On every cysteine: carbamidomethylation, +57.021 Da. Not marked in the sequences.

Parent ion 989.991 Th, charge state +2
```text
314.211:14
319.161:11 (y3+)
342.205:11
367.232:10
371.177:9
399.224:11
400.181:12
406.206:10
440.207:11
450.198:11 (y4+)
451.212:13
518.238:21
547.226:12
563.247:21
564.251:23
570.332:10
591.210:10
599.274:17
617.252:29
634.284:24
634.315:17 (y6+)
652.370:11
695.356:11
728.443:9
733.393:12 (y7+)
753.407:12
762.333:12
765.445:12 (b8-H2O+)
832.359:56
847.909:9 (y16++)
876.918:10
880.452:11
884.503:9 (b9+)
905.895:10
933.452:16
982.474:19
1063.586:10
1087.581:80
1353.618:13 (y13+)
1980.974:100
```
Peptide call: IIGIDLGTTNSCVAIMDGK picked at isotope +1, probability 35%; else IIGIDLGTTN(+0.98)SCVAIMDGK, probability 20%
A deamidated peptide is hard to tell from a heavier isotope of the unmodified one.
Precursor neutral mass: 1977.967 Da (M+1 peak)

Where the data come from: The sample analysed here came from Caulobacter vibrioides NA1000. Sample conditions: strain: NA1000; material: whole cells. The protease here was trypsin. Instrument of acquisition: timsTOF Pro.